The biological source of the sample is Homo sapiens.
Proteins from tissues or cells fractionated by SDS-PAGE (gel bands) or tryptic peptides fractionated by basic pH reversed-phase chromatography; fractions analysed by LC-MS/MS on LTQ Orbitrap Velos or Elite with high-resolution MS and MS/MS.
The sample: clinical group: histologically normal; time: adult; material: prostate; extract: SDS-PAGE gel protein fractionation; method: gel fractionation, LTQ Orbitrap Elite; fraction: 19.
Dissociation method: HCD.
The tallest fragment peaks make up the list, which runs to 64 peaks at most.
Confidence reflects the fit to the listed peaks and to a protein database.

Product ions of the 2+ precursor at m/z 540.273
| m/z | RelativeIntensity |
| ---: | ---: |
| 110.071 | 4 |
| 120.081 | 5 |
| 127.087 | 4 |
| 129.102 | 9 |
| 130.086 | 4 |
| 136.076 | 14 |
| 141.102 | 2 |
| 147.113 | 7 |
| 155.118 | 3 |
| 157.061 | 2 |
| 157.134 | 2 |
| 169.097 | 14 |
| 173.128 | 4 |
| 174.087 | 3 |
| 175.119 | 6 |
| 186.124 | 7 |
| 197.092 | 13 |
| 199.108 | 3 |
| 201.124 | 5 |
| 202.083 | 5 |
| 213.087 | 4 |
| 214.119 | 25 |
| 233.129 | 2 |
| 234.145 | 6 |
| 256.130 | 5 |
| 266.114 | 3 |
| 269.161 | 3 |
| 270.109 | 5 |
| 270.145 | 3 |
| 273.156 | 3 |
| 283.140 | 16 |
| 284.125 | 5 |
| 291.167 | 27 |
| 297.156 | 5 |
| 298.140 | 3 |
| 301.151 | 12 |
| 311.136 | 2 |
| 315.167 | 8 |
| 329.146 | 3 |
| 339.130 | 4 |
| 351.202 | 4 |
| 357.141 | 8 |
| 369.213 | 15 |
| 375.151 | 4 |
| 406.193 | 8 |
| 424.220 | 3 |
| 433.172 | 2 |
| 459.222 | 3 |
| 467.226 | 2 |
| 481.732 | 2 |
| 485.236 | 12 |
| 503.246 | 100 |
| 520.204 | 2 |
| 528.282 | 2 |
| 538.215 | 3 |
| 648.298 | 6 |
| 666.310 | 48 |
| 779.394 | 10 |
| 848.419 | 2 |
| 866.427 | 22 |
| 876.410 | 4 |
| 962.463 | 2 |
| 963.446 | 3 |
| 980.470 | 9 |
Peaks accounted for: 147.113 -> y1, 234.145 -> y2, 291.167 -> y3, 406.193 -> y4, 503.246 -> y5, 666.310 -> y6, 779.394 -> y7, 866.427 -> y8, 980.470 -> y9, 214.119 -> b2, 301.151 -> b3, 129.102 -> y1-H2O, 130.086 -> y1-NH3, 485.236 -> y5-H2O, 648.298 -> y6-H2O, 848.419 -> y8-H2O, 962.463 -> y9-H2O, 963.446 -> y9-NH3, 481.732 -> y9-H2O++, 197.092 -> b2-NH3, 283.140 -> b3-H2O, 284.125 -> b3-NH3, 186.124 -> a2, 273.156 -> a3, 173.128 -> int(SL-CO), 174.087 -> int(NS-CO), 201.124 -> int(SL), 202.083 -> int(NS), 213.087 -> int(PD), 270.109 -> int(PDG), 297.156 -> int(NSL-H2O), 315.167 -> int(NSL), 357.141 -> int(PDGS), 433.172 -> int(YPDG), 136.076 -> imm Y
Rank 1: VNSLYPDGSK
Posterior probability: 99%
Modifications: none
Backbone bonds with an ion: 9 of 9
Protein's organism: Homo sapiens
Precursor neutral mass: 1078.531 Da
Order not fixed by the main ion series: none